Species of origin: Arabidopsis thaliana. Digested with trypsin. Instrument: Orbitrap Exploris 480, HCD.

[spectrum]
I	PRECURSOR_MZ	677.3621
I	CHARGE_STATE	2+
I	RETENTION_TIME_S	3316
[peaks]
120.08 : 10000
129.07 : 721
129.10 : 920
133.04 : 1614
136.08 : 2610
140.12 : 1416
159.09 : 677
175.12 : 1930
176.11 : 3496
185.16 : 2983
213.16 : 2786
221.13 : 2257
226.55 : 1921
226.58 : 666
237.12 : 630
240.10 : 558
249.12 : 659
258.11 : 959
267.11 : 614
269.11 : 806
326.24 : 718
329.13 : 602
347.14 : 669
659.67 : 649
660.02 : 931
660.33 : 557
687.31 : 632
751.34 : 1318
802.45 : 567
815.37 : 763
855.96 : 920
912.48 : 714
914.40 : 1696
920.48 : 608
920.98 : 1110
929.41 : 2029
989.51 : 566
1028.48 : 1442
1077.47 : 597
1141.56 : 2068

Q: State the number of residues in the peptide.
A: Its length is 11 residues.

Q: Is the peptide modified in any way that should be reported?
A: No reportable modification.

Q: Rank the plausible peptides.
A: IVLVNQDSFYR
ID confidence: 99%
Lower-ranked matches: none in contention

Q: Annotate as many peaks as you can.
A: 120.08 is imm F | 185.16 is a2 | 213.16 is b2 | 136.08 is imm Y | 1141.56 is y9 | 929.41 is y7 | 175.12 is y1 | 1028.48 is y8 | 815.37 is y6 | 326.24 is b3 | 687.31 is y5

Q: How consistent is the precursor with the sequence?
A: Error +0.6 ppm vs. calculated m/z 677.3617.

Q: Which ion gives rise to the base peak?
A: m/z 120.08 is identified as imm F, representing the immonium ion of phenylalanine.

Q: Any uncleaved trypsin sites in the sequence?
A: Zero missed sites.